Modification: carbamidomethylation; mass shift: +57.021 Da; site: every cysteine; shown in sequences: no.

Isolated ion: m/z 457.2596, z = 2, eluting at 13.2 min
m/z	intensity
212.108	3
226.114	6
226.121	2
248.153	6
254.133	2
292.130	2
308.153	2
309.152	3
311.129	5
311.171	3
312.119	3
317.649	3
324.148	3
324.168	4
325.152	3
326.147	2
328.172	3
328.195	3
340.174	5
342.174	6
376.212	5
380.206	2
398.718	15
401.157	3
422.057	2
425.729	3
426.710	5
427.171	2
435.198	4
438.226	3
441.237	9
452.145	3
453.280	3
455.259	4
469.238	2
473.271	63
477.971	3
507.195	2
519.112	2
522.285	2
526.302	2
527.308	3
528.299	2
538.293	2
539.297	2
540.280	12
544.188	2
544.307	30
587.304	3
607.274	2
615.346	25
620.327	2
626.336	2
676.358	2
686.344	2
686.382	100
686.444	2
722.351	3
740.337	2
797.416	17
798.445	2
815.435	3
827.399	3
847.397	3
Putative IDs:
* VQAAAPQTK [very strong, 99%]
Mods: none
Theoretical neutral mass: 912.5029 Da
Error: +1.9 ppm
Explained intensity: 65%
From protein: MobA-like NTP transferase domain protein (CCNA_01211, A0A0H3C7K8)
Observed mass: 912.505 Da
Residues whose order the peaks leave open: V1-Q2, Q7-K9
Fragment matches:
int AAAP: 311.171
int QAAA: 342.174
y3+: 376.212
y8-H2O++: 398.718
b5+: 441.237
y4-H2O+: 455.259
y4+: 473.271
y5-H2O+: 526.302
b6+: 538.293
y5+: 544.307
y6+: 615.346
y7+: 686.382
y8-NH3+: 797.416

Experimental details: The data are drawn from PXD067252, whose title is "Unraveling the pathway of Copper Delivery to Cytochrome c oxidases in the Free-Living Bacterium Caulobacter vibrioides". Material from Caulobacter vibrioides NA1000 was analysed. Sample details: strain: NA1000; material: whole cells. Proteins were digested with trypsin. The instrument used was timsTOF Pro.